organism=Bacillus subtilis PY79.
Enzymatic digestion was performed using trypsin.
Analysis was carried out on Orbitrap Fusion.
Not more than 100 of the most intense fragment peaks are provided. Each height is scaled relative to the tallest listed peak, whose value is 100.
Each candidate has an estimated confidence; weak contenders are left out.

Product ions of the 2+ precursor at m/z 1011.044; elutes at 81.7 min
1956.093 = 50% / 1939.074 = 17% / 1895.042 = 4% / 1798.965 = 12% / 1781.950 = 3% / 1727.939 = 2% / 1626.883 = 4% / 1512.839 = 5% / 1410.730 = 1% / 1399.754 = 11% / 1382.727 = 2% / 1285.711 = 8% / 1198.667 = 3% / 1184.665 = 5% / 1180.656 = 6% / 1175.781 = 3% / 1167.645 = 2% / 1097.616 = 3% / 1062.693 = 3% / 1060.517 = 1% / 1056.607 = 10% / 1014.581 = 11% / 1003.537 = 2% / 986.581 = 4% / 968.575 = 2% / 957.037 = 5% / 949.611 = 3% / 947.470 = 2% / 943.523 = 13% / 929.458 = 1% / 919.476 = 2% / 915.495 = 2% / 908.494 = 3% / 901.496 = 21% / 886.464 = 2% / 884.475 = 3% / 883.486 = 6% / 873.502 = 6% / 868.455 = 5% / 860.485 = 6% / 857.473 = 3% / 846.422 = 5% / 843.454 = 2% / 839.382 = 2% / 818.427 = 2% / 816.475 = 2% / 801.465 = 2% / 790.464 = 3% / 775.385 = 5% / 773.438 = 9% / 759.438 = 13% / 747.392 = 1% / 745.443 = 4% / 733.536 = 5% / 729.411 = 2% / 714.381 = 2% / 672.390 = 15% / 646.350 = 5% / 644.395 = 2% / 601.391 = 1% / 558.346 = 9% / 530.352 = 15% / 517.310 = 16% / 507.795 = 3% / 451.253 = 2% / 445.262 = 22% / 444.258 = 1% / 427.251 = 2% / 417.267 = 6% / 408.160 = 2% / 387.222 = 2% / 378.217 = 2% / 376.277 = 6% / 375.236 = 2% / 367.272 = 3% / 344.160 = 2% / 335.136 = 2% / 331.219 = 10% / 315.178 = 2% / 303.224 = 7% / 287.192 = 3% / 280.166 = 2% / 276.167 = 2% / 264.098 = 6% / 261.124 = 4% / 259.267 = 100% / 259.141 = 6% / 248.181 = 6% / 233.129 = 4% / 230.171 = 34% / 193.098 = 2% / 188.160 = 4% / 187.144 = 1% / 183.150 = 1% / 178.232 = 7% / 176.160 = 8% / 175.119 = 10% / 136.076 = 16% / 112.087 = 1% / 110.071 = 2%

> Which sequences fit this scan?
[TMT6plex]-TNINTQLM[Oxidation]TIEAAVTR [very high, 99%]

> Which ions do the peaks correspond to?
112.087  R-NH3 immonium
175.119  y1
230.171  tag ion
259.141  y2-NH3
276.167  y2
303.224  a1
331.219  b1
344.160  internal NTQ
375.236  y3
417.267  a2
427.251  b2-H2O
445.262  b2
517.310  y5
530.352  a3
558.346  b3
644.395  a4
646.350  y6
672.390  b4
745.443  a5
759.438  y7
773.438  b5
843.454  y8-NH3
860.485  y8
873.502  a6
883.486  b6-H2O
884.475  b6-NH3
901.496  b6
943.523  y9-CH4SO
986.581  a7
1014.581  b7
1056.607  y10-CH4SO
1097.616  b8-CH4SO
1184.665  y11-CH4SO
1198.667  b9-CH4SO
1285.711  y12-CH4SO
1399.754  y13-CH4SO
1512.839  y14-CH4SO
1626.883  y15-CH4SO
1727.939  b14-H2O

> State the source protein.
Alpha-galactosidase (melA, O34645), residues 374 to 389.

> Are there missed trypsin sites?
No, none.

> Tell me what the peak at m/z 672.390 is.
At m/z 672.390: b4, corresponding to the first 4 residues (TNIN), charge 1+.

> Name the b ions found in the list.
b1, b2, b3, b4, b5, b6 and b7.